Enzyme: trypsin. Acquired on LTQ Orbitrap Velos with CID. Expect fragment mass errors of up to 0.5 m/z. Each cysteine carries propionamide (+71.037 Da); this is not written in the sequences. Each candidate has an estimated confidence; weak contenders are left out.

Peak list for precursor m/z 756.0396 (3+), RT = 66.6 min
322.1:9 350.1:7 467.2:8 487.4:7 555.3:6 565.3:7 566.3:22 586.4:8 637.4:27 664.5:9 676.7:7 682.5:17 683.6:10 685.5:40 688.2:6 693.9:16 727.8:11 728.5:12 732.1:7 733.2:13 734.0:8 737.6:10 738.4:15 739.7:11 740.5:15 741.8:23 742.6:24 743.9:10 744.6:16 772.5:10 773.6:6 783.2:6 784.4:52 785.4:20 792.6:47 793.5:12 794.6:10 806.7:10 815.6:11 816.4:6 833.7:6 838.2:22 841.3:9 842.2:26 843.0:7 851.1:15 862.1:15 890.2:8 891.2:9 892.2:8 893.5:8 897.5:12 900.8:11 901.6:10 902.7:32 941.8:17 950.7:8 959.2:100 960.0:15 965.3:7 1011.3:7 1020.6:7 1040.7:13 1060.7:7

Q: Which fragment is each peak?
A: 959.2 [y16(2+)] | 784.4 [y6] | 792.6 [b6] | 685.5 [b11(2+)] | 902.7 [y15(2+)] | 637.4 [y5] | 741.8 [b12(2+)] | 566.3 [y4] | 838.2 [y14(2+)] | 785.4 [y6 iso1] | 851.1 [b14(2+)] | 1040.7 [y17(2+)] | 897.5 [y7] | 793.5 [b6 iso1] | 815.6 [b13(2+)] | 900.8 [b15(2+)] | 322.1 [a2] | 467.2 [y3] | 893.5 [y15-18(2+)] | 350.1 [b2] | 965.3 [b16(2+)] | 555.3 [y9(2+)]

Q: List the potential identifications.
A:
  WYLESINHNPDIFAVEYR 90%

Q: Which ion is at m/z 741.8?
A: Ion: b12(2+). m/z: 741.8. Corresponds to the first 12 residues (WYLESINHNPDI), charge 2+.

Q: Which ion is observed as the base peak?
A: The peak at m/z 959.2 belongs to y16(2+), i.e. the last 16 residues (LESINHNPDIFAVEYR), charge 2+.

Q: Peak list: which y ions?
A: y3, y4, y5, y6, y7, y9, y14, y15, y16 and y17.

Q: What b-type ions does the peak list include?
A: b2, b6, b11, b12, b13, b14, b15 and b16.